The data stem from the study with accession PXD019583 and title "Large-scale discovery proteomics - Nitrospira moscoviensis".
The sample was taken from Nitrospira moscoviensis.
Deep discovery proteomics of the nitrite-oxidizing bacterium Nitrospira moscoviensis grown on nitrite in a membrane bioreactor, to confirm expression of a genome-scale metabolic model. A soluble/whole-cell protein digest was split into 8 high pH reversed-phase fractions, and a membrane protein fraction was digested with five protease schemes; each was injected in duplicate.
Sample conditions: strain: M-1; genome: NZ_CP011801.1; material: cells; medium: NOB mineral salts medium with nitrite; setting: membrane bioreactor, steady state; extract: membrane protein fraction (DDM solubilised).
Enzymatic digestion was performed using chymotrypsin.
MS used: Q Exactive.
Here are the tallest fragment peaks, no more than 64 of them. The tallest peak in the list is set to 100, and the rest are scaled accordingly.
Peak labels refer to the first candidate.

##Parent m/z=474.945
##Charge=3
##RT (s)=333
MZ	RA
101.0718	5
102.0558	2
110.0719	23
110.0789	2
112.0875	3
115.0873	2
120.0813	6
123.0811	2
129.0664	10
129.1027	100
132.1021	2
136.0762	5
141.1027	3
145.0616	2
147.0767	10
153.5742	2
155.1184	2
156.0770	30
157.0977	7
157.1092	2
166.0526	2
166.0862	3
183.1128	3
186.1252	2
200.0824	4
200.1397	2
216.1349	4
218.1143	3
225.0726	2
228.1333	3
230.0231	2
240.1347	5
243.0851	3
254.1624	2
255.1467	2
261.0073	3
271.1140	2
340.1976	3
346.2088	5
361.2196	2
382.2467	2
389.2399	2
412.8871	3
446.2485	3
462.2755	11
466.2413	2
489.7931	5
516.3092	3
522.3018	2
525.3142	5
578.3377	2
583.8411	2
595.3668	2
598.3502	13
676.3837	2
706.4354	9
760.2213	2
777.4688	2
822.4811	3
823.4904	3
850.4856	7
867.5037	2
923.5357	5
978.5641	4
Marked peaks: y13²⁺ at 598.3502 | y10²⁺ at 462.2755 | y2 at 147.0767 | b2 at 129.0664 | b9 at 850.4856 | a2 at 101.0718 | y10 at 923.5357 | y4 at 346.2088 | b11 at 978.5641 | b3 at 228.1333 | y3 at 218.1143 | immonium R-NH3 at 112.0875 | a3 at 200.1397 | int(PRPAGV) at 578.3377 | y15²⁺ at 676.3837
Assignment: AGVGSKPRPAGVKAGA
Confidence in the match: 0.99
Could also be: nothing close
Formula: C61H107N21O18 | Theoretical neutral mass: 1421.8103 Da | Intensity explained: 23% | Bonds covered: 9 of 15 | Protein: Small ribosomal subunit protein uS13 (rpsM, A0A0K2G9N0) | Residues: 115-130 | Cleavage: one end was not made by the enzyme | Residues whose order the peaks leave open: G4-K6, P7-P9, A10-G11, G15-A16